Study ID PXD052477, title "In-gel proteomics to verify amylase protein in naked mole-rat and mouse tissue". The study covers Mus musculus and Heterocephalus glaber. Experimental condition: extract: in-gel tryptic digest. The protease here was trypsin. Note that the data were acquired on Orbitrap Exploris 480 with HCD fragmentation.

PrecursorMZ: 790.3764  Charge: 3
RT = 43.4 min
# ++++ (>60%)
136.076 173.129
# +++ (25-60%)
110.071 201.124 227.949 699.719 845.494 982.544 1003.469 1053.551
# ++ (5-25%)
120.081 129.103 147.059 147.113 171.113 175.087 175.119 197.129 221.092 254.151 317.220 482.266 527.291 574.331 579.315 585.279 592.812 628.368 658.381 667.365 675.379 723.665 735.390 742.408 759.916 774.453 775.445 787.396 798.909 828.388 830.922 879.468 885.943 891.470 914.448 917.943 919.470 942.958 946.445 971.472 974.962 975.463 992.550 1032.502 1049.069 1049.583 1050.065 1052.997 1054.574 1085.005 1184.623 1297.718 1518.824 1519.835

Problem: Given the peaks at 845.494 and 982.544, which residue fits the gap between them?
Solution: They sit 137.050 apart, and that matches histidine (H) (residue mass 137.059).

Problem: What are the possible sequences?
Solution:
  TVYGGGC[+71.0371]SEM[+15.9949]LMAHAVTQLASR (fairly confident)

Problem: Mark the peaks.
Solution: 173.129 = a2, 136.076 = imm Y, 201.124 = b2, 1003.469 = y19(2+), 982.544 = y9, 110.071 = imm H, 845.494 = y8, 1085.005 = y20(2+), 675.379 = y6, 971.472 = y19-64(2+), 975.463 = y18(2+)+i, 774.453 = y7, 1184.623 = y11, 830.922 = y15(2+), 1052.997 = y20-64(2+), 974.962 = y18(2+), 1297.718 = y12, 798.909 = y15-64(2+), 175.119 = y1, 914.448 = y17-64(2+), 942.958 = y18-64(2+), 221.092 = int(YG), 946.445 = y17(2+), 787.396 = y14(2+), 917.943 = y16(2+), 171.113 = int(AV), 574.331 = y5, 885.943 = y16-64(2+), 527.291 = y10(2+), 592.812 = y11(2+), 723.665 = y20(3+)